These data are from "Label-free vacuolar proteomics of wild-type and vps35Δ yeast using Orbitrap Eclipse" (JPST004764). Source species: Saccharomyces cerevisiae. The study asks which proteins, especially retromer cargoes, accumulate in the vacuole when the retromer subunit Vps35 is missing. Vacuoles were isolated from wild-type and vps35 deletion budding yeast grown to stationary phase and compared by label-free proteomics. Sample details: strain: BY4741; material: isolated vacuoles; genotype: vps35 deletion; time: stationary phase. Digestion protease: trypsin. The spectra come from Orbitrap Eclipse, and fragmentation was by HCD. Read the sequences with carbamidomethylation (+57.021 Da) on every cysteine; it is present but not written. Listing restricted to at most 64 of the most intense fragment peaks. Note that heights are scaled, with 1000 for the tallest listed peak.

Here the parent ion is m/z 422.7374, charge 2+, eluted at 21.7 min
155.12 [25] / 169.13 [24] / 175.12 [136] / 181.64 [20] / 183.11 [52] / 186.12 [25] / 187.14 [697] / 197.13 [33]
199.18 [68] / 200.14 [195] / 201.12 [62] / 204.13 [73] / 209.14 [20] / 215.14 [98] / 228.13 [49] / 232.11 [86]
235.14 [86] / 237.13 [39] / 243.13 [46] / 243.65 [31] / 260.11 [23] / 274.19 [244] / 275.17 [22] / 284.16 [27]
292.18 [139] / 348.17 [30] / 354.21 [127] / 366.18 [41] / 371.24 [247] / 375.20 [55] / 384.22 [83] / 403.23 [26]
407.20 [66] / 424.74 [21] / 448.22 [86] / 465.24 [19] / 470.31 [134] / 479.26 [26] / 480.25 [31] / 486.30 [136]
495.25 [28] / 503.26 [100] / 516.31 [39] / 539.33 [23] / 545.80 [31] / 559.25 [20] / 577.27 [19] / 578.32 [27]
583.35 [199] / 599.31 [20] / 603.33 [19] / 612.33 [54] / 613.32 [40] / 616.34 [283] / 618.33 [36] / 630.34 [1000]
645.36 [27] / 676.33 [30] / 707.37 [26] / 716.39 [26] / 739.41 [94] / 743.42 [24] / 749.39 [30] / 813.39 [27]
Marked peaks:
m/z 175.12: y1
m/z 274.19: y2
m/z 371.24: y3
m/z 470.31: y4
m/z 630.34: y5
m/z 743.42: y6
m/z 215.14: b2
m/z 354.21: y3-NH3
m/z 197.13: b2-H2O
m/z 187.14: a2
m/z 232.11: internal CV-CO
m/z 260.11: internal CV
Leading candidate: TICVPVR
Posterior probability: 0.99
Modifications: only the fixed ones
Precursor mass error: -4.0 ppm
Matched intensity: 50%
Taxon: Saccharomyces cerevisiae
Precursor neutral mass: 843.460 Da
Order not fixed by the main ion series: none